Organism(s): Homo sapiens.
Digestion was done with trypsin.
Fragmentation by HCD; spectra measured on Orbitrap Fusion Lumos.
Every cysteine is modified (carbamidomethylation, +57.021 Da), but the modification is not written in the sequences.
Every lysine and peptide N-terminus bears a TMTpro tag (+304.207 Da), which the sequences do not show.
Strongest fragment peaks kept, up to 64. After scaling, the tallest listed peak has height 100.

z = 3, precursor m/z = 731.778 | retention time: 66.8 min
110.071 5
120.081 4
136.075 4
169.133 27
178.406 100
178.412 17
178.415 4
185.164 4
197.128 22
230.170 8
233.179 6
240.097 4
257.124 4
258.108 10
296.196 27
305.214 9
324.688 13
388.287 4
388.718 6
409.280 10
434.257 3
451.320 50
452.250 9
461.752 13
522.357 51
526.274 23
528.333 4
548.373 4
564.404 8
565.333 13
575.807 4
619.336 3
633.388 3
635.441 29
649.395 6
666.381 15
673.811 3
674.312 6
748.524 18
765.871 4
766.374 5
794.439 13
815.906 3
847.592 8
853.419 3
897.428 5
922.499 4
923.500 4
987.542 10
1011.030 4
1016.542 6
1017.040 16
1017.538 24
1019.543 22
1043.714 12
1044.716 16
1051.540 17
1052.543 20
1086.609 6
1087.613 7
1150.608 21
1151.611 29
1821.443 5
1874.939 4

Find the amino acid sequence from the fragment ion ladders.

A precursor at m/z 731.778 with charge 3+ means a neutral mass of 2192.312 Da.

y-ion ladder, read starting at the C-terminus, from H2O plus a proton (19.018):
y1 451.320: +432.302 = K(+304.21)
y2 522.357: +71.037 = A
y3 635.441: +113.084 = L/I
y4 748.524: +113.083 = L/I
y5 847.592: +99.068 = V
y7 1043.714: +196.122 = a gap that may be P + V (this step gives no order)
Last y -> MH+ (whole peptide): 1149.61 = a stretch that the mass alone does not identify

The b ladder begins at 1.007 (a proton) and is read from the N-terminus:
b1 452.250: +451.243 = M(+15.99) with the terminal +304.21
b2 565.333: +113.083 = L/I
b3 666.381: +101.048 = T
b4 794.439: +128.058 = Q
b5 922.499: +128.060 = Q
b6 1051.540: +129.041 = E
b7 1150.608: +99.068 = V

Result: M(+15.99)LTQQEV{196.122}VLLAK, incomplete where a mass is shown. L stands for leucine or isoleucine, which have the same mass.

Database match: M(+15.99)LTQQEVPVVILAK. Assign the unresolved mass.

PV weighs 196.121, for the gap of 196.122.
Peptide mass: 2192.310 Da (calculated).

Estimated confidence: 99%
Ions assigned: [(296.20, "int(VPV)"), (305.21, "intact tag"), (409.28, "int(PVVI)"), (451.32, "y1+"), (452.25, "b1+"), (522.36, "y2+"), (565.33, "b2+"), (635.44, "y3+"), (666.38, "b3+"), (748.52, "y4+"), (794.44, "b4+"), (847.59, "y5+"), (922.50, "b5+"), (923.50, "b5+ isotope"), (987.54, "b6-CH4SO+"), (1043.71, "y7+"), (1051.54, "b6+"), (1052.54, "b6+ isotope"), (1086.61, "b7-CH4SO+"), (1087.61, "b7-CH4SO+ isotope"), (1150.61, "b7+"), (1151.61, "b7+ isotope")]